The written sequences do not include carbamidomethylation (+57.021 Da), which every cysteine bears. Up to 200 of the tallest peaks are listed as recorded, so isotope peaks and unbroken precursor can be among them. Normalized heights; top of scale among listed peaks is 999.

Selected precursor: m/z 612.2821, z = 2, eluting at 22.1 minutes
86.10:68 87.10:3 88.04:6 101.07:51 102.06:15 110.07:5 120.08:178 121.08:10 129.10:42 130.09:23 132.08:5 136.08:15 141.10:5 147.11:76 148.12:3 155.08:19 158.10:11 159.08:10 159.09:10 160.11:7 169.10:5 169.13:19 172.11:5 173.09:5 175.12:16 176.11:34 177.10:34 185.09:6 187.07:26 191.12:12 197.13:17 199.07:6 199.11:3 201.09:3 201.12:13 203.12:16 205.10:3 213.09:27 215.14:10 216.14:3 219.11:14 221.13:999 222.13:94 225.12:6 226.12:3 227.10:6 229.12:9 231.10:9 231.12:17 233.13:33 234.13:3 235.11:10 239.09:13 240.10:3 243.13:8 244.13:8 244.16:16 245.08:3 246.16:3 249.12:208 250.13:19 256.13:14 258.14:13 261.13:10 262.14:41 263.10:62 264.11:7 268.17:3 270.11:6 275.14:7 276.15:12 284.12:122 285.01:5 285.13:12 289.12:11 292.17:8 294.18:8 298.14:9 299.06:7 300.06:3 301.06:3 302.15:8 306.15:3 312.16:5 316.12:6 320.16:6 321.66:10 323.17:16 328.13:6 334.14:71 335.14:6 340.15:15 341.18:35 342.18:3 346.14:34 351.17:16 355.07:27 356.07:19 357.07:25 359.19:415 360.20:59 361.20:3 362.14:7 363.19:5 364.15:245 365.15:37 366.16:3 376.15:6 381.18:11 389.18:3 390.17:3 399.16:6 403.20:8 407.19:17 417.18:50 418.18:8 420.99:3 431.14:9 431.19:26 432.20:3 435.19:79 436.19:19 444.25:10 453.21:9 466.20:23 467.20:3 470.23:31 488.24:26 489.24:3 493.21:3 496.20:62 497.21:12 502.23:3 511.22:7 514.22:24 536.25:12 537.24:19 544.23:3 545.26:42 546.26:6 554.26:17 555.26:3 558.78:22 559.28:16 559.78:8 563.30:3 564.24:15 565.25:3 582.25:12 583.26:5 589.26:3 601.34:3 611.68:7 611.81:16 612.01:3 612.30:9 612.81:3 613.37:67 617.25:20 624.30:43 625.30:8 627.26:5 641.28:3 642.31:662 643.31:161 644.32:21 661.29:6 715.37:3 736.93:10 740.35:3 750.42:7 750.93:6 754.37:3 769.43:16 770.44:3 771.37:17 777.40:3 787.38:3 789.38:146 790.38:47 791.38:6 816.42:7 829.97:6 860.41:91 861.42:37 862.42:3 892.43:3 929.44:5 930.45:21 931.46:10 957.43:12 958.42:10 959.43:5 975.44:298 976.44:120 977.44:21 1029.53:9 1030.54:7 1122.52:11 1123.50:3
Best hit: TFDAFPGEPDK
Est. probability: 99%
Modifications: none
Precursor error: -0.8 ppm
Matched intensity: 80%
Backbone bonds with an ion: 10 of 10
Precursor neutral mass: 1222.550 Da
Peaks accounted for:
  221.13 a2
  642.31 y6
  359.19 y3
  975.44 y9
  364.15 b3
  249.12 b2
  120.08 immonium F
  643.31 y6 isotope
  789.38 y7
  284.12 PGE internal
  976.44 y9 isotope
  222.13 a2 isotope
  860.41 y8
  435.19 b4
  147.11 y1
  334.14 FDA internal
  496.20 PGEPD internal
  263.10 FD internal
  360.20 y3 isotope
  417.18 b4-H2O
  790.38 y7 isotope
  624.30 y6-H2O
  129.10 y1-H2O
  545.26 y5
  262.14 y2
  365.15 b3 isotope
  861.42 y8 isotope
  341.18 y3-H2O
  346.14 b3-H2O
  470.23 y4-H2O
  213.09 PD internal
  431.19 DAFP internal
  187.07 DA internal
  488.24 y4
  130.09 y1-NH3
  644.32 y6 2nd isotope
  977.44 y9 2nd isotope
  155.08 PG internal
  250.13 b2 isotope
  436.19 b4 isotope
  554.26 a5
  407.19 a4
  771.37 y7-H2O
  102.06 immonium E
  564.24 b5-H2O
  219.11 AF internal
  497.21 PGEPD internal isotope
  191.12 AF-CO internal
  285.13 PGE internal isotope
  582.25 b5
  957.43 y9-H2O
  381.18 PGEP internal
  1122.52 y10
  159.08 DA-CO internal
  321.66 y6++
  235.11 FD-CO internal
  121.08 immonium F isotope
  244.13 y2-H2O
  418.18 b4-H2O isotope
  302.15 FPG internal
  625.30 y6-H2O isotope
  264.11 FD internal isotope
  185.09 PD-CO internal
  546.26 y5 isotope
  791.38 y7 2nd isotope
  227.10 EP internal
  335.14 FDA internal isotope
  88.04 immonium D
  583.26 b5 isotope
  361.20 y3 2nd isotope
  862.42 y8 2nd isotope
  342.18 y3-H2O isotope
  489.24 y4 isotope
  366.16 b3 2nd isotope
  199.11 EP-CO internal
  148.12 y1 isotope
  555.26 a5 isotope
  432.20 DAFP internal isotope
  565.25 b5-H2O isotope

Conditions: Species of origin: Homo sapiens. Recorded for this sample: run type: fraction series; strain: Hep3B; material: cells; health: hepatocellular carcinoma; method: Q Exactive, data-dependent LC-MS/MS; fraction: fraction 22. The data were collected using HCD fragmentation.